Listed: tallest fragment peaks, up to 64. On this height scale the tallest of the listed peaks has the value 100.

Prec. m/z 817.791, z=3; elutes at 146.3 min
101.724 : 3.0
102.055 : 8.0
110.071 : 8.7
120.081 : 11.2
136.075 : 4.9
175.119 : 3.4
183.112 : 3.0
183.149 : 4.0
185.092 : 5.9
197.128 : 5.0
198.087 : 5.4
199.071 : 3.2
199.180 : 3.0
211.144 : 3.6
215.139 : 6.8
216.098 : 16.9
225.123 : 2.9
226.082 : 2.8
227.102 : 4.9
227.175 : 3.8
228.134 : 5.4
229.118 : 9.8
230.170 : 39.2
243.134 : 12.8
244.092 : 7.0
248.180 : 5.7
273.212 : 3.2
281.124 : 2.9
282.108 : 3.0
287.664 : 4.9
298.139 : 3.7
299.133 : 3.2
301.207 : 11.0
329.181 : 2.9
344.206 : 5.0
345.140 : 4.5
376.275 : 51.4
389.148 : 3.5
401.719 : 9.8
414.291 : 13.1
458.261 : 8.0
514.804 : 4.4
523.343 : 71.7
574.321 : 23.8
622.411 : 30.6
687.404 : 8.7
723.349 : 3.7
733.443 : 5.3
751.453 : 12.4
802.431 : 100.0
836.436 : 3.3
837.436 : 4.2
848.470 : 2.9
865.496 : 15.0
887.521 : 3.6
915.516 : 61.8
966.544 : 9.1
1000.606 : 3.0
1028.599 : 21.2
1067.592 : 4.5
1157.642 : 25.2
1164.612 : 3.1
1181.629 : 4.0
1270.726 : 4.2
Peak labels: y1 (376.275), y2 (523.343), y3 (622.411), y4 (751.453), y5 (865.496), y6 (966.544), y7 (1067.592), y8 (1181.629), b1 (301.207), b2 (414.291), b3 (574.321), b4 (687.404), b5 (802.431), b6 (915.516), b7 (1028.599), b8 (1157.642), b9 (1270.726), y4-H2O (733.443), y5-NH3 (848.470), y8-NH3 (1164.612), a1 (273.212), a6 (887.521), a7 (1000.606), NT-H2O internal (198.087), LL-CO internal (199.180), LE-CO internal (215.139), NT internal (216.098), LE-H2O internal (225.123), NE-H2O internal (226.082), LL internal (227.175), LN internal (228.134), LD internal (229.118), LE internal (243.134), NE internal (244.092), LNT internal (329.181), TNE internal (345.140), C(cam)LD internal (389.148), immonium E (102.055), immonium F (120.081), intact tag (230.170)
Call: (tmt)-ALC(cam)LDLLELNTTNEVFK(tmt)
Confidence: 99%
Formula: C104[13C]8H185N23[15N]2O33S; Calculated monoisotopic mass: 2450.3496 Da; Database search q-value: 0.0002; Protein match: Utrophin (Utrn, E9Q6R7); Residues: 2873-2889; Neutral mass: 2450.351 Da; Order not shown by the fragments: none

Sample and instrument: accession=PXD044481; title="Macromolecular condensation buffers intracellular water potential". The sample is from Mus musculus. Lysis in urea, Lys-C/trypsin digestion, TMT10plex labelling, pooled, basic pH reverse-phase fractionation into 18 fractions, nanoLC-MS/MS on Q Exactive Plus, data-dependent acquisition. Conditions of this sample: material: primary lung fibroblasts; tmt channels: control, hypoosmotic, hyperosmotic, low temperature, high temperature (duplicates) mixed in one run. Cleavage enzyme: trypsin. Fragmentation: HCD.